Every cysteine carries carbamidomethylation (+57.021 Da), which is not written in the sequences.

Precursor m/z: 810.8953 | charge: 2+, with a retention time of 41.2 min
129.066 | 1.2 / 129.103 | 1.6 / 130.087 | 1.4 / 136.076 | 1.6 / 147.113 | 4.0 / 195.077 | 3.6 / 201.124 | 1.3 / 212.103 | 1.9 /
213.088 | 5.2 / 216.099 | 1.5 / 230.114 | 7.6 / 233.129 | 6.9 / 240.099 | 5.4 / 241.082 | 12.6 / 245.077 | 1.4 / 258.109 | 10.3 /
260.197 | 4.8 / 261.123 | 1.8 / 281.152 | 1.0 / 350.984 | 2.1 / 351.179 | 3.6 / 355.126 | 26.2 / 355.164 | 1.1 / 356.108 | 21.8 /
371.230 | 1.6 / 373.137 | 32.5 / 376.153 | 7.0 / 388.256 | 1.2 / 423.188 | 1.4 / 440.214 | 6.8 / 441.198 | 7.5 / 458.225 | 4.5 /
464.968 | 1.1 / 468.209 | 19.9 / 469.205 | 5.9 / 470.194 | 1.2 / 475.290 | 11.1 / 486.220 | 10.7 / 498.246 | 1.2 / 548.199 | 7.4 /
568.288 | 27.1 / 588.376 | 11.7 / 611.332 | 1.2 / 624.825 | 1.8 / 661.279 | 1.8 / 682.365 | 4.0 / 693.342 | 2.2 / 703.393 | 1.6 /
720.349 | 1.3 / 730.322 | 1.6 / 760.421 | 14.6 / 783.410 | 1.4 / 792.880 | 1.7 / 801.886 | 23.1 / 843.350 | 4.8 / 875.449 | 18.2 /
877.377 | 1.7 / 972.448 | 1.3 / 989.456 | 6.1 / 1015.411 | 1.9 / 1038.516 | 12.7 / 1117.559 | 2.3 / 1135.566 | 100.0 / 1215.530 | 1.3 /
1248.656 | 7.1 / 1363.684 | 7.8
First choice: QEDLPYDGDLSQIK, very high, 99%
PTMs: none
Molecular formula: C70H109N17O27
Precursor mass error: +5.0 ppm
Protein match: Protein AKNAD1 (AKNAD1, Q5T1N1)
Residues: 14-27
Observed mass: 1619.776 Da
Residues the ladder does not order: Q1-E2
Peak identities:
y10 1135.566
b3 373.137
y10^2 568.288
b3-H2O 355.126
prec-H2O^2 801.886
b3-NH3 356.108
b4-H2O 468.209
y8 875.449
y7 760.421
y9 1038.516
b2-NH3 241.082
y5 588.376
y4 475.290
b4 486.220
b2 258.109
y12 1363.684
a2 230.114
PYDGD internal 548.199
y11 1248.656
PYD internal 376.153
PY-CO internal 233.129
b2-H2O 240.099
b7-H2O 843.350
y2 260.197
a4 458.225
y1 147.113
y10-H2O 1117.559
b9-H2O 1015.411
PY internal 261.123
y11^2 624.825
y1-H2O 129.103
y3-NH3 371.230
imm Y 136.076
y6 703.393
SQ internal 216.099
y1-NH3 130.087
ED internal 245.077
LS internal 201.124
b11-H2O 1215.530
y3 388.256

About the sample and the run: The sample analysed here came from Homo sapiens. Proteins were proteolysed with trypsin. Tandem mass spectra were obtained by HCD.